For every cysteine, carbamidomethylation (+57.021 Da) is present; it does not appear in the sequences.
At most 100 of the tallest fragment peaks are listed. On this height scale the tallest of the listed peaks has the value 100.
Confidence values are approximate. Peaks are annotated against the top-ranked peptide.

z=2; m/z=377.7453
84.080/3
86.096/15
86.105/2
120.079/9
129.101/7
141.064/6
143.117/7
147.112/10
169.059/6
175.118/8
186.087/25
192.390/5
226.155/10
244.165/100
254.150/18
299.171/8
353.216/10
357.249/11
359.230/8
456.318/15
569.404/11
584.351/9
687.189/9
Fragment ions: 84.080 -> immonium K-NH3 | 86.096 -> immonium L/I | 129.101 -> y1-H2O | 147.112 -> y1 | 169.059 -> b2-NH3 | 186.087 -> b2 | 226.155 -> y2-H2O | 244.165 -> y2 | 299.171 -> b3 | 357.249 -> y3 | 456.318 -> y4 | 569.404 -> y5
Peptide: ANIVIPK
Chance of being right: 99%
Mods: none
Theoretical neutral mass: 753.4749 Da
Precursor error: +1.6 ppm
Bonds covered: 5 of 6
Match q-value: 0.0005
Taxon: Drosophila melanogaster
Observed mass: 753.476 Da

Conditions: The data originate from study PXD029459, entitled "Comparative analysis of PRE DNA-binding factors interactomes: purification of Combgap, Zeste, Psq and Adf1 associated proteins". Sample species: Drosophila melanogaster. Conditions of this sample: strain: S2 cells; material: nuclear extract; extract: immunoprecipitation eluate. Proteolysis was carried out with trypsin. Source instrument: Orbitrap Fusion Lumos.